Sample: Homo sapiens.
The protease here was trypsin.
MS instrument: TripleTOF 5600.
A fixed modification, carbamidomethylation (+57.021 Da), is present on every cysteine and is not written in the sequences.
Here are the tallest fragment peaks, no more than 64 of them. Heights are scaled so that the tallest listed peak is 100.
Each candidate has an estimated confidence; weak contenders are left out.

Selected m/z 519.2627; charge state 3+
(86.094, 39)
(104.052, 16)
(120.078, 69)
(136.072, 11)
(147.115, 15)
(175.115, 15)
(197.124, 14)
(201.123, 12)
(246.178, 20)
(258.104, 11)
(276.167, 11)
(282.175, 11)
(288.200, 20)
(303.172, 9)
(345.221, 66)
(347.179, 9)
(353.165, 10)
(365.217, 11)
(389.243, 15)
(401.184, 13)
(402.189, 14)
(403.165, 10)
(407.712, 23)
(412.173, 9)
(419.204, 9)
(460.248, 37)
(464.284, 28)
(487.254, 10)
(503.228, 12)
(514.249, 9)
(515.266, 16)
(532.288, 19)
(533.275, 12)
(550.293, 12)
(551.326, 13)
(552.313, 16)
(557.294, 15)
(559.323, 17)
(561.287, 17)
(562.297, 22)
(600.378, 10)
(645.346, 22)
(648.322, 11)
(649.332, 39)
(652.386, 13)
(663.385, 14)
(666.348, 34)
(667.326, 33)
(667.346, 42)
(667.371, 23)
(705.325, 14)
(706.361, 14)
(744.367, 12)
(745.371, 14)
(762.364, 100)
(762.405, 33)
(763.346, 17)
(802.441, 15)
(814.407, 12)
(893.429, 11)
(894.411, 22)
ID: ISVYSIMGGSTDGLR (high)
Modifications: none
Chemical formula: C66H110N18O23S
Theoretical neutral mass: 1554.7712 Da
Error: -3.2 ppm
Intensity explained: 34%
Backbone bonds with an ion: 10 of 14
Species: Homo sapiens
Fragment ions:
(86.094, 39) [imm L/I]
(104.052, 16) [imm M]
(120.078, 69) [unassigned]
(136.072, 11) [imm Y]
(147.115, 15) [unassigned]
(175.115, 15) [y1]
(197.124, 14) [unassigned]
(201.123, 12) [b2]
(246.178, 20) [unassigned]
(258.104, 11) [unassigned]
(276.167, 11) [unassigned]
(282.175, 11) [b3-18]
(288.200, 20) [y2]
(303.172, 9) [unassigned]
(345.221, 66) [y3]
(347.179, 9) [unassigned]
(353.165, 10) [unassigned]
(365.217, 11) [unassigned]
(389.243, 15) [unassigned]
(401.184, 13) [unassigned]
(402.189, 14) [unassigned]
(403.165, 10) [unassigned]
(407.712, 23) [unassigned]
(412.173, 9) [unassigned]
(419.204, 9) [unassigned]
(460.248, 37) [y4]
(464.284, 28) [unassigned]
(487.254, 10) [unassigned]
(503.228, 12) [unassigned]
(514.249, 9) [unassigned]
(515.266, 16) [unassigned]
(532.288, 19) [unassigned]
(533.275, 12) [unassigned]
(550.293, 12) [b5]
(551.326, 13) [unassigned]
(552.313, 16) [unassigned]
(557.294, 15) [unassigned]
(559.323, 17) [unassigned]
(561.287, 17) [y5]
(562.297, 22) [unassigned]
(600.378, 10) [unassigned]
(645.346, 22) [b6-18]
(648.322, 11) [y6]
(649.332, 39) [unassigned]
(652.386, 13) [unassigned]
(663.385, 14) [unassigned]
(666.348, 34) [unassigned]
(667.326, 33) [unassigned]
(667.346, 42) [unassigned]
(667.371, 23) [unassigned]
(705.325, 14) [unassigned]
(706.361, 14) [unassigned]
(744.367, 12) [y8-18]
(745.371, 14) [unassigned]
(762.364, 100) [y8]
(762.405, 33) [unassigned]
(763.346, 17) [unassigned]
(802.441, 15) [unassigned]
(814.407, 12) [unassigned]
(893.429, 11) [y9]
(894.411, 22) [unassigned]